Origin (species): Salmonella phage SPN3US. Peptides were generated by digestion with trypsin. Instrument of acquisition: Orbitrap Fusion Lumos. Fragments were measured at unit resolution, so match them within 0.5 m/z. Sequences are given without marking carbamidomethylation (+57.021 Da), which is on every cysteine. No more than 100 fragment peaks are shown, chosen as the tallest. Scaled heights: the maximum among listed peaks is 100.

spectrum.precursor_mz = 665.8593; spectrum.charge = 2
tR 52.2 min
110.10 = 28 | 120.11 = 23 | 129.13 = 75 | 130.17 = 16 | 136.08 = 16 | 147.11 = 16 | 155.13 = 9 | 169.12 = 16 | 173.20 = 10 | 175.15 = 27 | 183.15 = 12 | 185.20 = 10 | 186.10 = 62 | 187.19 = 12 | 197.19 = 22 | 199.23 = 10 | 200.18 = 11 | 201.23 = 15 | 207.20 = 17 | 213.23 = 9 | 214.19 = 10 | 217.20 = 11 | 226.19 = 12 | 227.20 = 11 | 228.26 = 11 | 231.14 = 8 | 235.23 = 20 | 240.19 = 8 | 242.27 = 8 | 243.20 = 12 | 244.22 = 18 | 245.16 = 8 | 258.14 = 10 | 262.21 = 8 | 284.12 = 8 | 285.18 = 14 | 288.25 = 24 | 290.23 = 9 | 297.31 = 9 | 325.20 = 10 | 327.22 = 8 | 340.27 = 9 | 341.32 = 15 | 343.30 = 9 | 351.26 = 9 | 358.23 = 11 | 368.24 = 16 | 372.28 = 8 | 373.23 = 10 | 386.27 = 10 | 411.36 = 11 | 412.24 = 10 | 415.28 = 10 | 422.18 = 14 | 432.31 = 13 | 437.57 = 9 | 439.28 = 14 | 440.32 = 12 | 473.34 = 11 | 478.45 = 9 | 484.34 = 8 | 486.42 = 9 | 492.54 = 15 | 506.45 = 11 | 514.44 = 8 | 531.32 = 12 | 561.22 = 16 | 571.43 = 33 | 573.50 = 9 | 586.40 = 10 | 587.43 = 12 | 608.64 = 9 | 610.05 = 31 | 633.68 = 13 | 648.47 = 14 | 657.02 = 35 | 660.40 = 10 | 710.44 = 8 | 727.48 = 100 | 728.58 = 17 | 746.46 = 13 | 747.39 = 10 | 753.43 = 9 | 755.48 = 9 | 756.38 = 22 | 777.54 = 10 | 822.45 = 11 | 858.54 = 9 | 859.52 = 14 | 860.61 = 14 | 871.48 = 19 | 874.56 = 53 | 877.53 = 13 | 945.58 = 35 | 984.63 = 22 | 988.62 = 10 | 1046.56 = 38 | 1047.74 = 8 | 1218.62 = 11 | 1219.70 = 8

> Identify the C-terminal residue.
Arginine, R.

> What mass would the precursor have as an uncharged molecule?
Evaluating 2 × (m/z − 1.00728) gives 1329.704 Da.

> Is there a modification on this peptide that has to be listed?
Modifications to report: none.

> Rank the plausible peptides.
ANVTAFPVVQER
Conf.: very high

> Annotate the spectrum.
120.11 (Imm-F) | 169.12 (b2-NH3) | 175.15 (y1) | 186.10 (b2) | 285.18 (b3) | 358.23 (a4) | 368.24 (b4-H2O) | 386.27 (b4) | 415.28 (y3-NH3) | 432.31 (y3) | 439.28 (b5-H2O) | 473.34 (y8++) | 531.32 (y4) | 573.50 (y10++) | 657.02 (precursor-H2O++) | 710.44 (y6-NH3) | 727.48 (y6) | 728.58 (y6 iso1) | 874.56 (y7) | 945.58 (y8) | 1046.56 (y9) | 1047.74 (y9 iso1)

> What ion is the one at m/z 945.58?
The ion at m/z 945.58 is y8, corresponding to the last 8 residues (AFPVVQER), charge 1+.